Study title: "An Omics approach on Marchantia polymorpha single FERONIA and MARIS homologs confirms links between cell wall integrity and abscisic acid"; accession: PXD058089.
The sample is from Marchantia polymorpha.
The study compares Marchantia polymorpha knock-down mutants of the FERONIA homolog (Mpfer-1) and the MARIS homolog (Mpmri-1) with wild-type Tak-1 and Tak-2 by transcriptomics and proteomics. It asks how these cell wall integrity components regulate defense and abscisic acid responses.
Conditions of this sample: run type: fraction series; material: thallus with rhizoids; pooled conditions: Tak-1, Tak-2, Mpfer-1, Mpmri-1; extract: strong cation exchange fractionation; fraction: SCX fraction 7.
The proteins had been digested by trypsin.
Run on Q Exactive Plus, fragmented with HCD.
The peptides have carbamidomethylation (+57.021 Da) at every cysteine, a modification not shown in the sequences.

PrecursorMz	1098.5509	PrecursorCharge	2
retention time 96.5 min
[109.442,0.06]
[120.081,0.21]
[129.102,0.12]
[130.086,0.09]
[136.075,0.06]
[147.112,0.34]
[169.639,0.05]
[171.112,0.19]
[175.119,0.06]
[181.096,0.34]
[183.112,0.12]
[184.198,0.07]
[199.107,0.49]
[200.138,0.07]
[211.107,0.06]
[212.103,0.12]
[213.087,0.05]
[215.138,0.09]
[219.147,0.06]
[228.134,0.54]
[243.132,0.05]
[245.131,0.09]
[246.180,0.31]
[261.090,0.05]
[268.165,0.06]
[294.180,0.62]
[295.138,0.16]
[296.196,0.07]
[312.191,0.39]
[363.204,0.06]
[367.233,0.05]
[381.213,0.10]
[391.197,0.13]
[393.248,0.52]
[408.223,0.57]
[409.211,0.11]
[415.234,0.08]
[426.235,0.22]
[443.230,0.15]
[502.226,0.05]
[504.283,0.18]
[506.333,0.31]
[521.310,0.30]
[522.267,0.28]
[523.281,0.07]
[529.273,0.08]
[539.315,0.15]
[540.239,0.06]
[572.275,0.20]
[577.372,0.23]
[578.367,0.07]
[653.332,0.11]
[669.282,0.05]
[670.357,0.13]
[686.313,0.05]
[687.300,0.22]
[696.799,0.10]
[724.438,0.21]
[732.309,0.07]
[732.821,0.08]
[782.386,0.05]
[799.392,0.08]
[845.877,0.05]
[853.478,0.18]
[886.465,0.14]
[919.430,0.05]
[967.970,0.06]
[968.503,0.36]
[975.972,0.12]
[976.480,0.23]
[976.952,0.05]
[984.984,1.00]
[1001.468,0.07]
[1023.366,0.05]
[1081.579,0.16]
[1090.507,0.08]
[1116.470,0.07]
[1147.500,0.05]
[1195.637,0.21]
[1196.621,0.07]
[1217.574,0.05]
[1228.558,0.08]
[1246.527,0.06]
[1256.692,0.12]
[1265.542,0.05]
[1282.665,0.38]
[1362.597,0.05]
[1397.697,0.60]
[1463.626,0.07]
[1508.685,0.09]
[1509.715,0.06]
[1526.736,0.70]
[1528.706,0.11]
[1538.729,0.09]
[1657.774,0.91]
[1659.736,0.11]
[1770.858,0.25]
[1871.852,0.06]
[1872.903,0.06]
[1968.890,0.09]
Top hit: LNPTLMEDSNLDEFALFVK (high)
Mods: none | Chemical formula: C99H154N22O32S | Mass error: +2.4 ppm | Explained intensity: 75% | Observed mass: 2195.087 Da | Order taken from the database: L1-N2, P3-T4
Annotation:
- 147.112: y1
- 246.180: y2
- 393.248: y3
- 506.333: y4
- 577.372: y5
- 724.438: y6
- 853.478: y7
- 968.503: y8
- 1081.579: y9
- 1195.637: y10
- 1282.665: y11
- 1397.697: y12
- 1526.736: y13
- 1657.774: y14
- 1770.858: y15
- 984.984: y17²⁺
- 228.134: b2
- 426.235: b4
- 539.315: b5
- 670.357: b6
- 799.392: b7
- 1001.468: b9
- 129.102: y1-H2O
- 130.086: y1-NH3
- 1509.715: y13-NH3
- 975.972: y17-H2O²⁺
- 976.480: y17-NH3²⁺
- 211.107: b2-NH3
- 408.223: b4-H2O
- 409.211: b4-NH3
- 521.310: b5-H2O
- 653.332: b6-NH3
- 200.138: a2
- 171.112: int. PT-CO
- 181.096: int. PT-H2O
- 199.107: int. PT
- 212.103: int. NP
- 215.138: int. TL
- 245.131: int. LM
- 261.090: int. ME
- 294.180: int. PTL-H2O
- 312.191: int. PTL
- 443.230: int. PTLM
- 572.275: int. PTLME
- 687.300: int. PTLMED
- 120.081: imm. F